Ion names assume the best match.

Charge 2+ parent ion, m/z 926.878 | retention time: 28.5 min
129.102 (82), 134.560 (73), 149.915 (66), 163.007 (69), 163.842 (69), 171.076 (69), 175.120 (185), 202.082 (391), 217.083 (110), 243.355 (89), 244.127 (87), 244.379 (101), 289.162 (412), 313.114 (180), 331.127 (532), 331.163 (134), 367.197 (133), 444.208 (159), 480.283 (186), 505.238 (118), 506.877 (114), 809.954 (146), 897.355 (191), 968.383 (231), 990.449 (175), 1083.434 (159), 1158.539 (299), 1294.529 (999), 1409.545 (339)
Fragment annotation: 175.120: y1 +R, 289.162: y2 +N, 505.238: y4 +TD, 897.355: y7 +C(+57.02)TM, 968.383: y8 +A, 1083.434: y9 +D, 1294.529: y11 +PN, 1409.545: y12 +D, 202.082: b2 +NS, 331.127: b3 +E, 444.208: b4 +I, 313.114: b3-H2O, 217.083: int SE
Candidate: NSEIDPNDAC(+57.02)TMTDNR, secure
Calculated mass: 1851.7363 Da | Intensity explained: 68% | Neutral mass: 1851.741 Da | Stretches of unproven order: N1-S2, P6-N7, C10-M12, T13-D14

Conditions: The peptides result from digestion with trypsin. The technique used to fragment the peptides was HCD.